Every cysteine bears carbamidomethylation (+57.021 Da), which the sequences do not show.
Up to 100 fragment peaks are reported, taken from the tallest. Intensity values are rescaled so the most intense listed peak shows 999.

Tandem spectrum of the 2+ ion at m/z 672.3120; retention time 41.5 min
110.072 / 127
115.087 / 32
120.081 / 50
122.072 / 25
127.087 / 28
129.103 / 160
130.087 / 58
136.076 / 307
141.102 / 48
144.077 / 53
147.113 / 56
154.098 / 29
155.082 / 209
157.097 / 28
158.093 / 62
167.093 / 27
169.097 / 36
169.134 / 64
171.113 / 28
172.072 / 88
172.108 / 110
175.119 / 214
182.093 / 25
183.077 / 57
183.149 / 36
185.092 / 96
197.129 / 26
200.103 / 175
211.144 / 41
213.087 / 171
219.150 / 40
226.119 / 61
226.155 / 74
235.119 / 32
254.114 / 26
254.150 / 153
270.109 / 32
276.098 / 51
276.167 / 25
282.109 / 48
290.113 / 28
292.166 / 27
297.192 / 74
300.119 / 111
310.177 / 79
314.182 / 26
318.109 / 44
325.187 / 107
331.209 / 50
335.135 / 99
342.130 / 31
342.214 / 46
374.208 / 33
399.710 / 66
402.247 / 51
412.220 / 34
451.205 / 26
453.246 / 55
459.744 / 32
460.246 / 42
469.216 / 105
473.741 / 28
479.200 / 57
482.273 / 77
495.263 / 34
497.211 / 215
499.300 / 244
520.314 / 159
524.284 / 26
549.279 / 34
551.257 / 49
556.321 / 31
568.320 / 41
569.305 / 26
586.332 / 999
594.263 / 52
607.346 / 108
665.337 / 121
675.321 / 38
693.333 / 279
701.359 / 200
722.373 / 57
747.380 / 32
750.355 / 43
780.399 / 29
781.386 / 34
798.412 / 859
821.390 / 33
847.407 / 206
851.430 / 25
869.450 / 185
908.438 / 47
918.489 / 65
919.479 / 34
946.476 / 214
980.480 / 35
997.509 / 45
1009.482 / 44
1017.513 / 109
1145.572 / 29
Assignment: NGYTGEN(+0.98)SPLYK, 90%
Modifications: deamidation on N7
Formula: C59H86N14O22
Monoisotopic mass: 1342.6041 Da
Precursor error: +4.0 ppm
From protein: Chitinase-like protein 4 (Chil4, Q91Z98)
Protein positions: 219-230
Neutral mass: 1342.609 Da
Order not fixed by the main ion series: N1-G2, G5-E6, P9-L10
Ion assignments:
136.076: imm Y
129.103: y1-H2O
520.314: y4
607.346: y5
335.135: b3
172.072: b2
310.177: y2
130.087: y1-NH3
722.373: y6
147.113: y1
144.077: a2
908.438: y8
1009.482: y9
318.109: b3-NH3
292.166: y2-H2O

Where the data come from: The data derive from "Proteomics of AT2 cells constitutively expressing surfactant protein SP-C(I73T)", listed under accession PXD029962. Species: Mus musculus. Conditions of this sample: strain: C57BL/6J; material: isolated lung alveolar type 2 cells; genotype: wild type (WT/CreERT). For digestion, trypsin was used. Peptides were fragmented with HCD and the spectra were recorded on Q Exactive HF.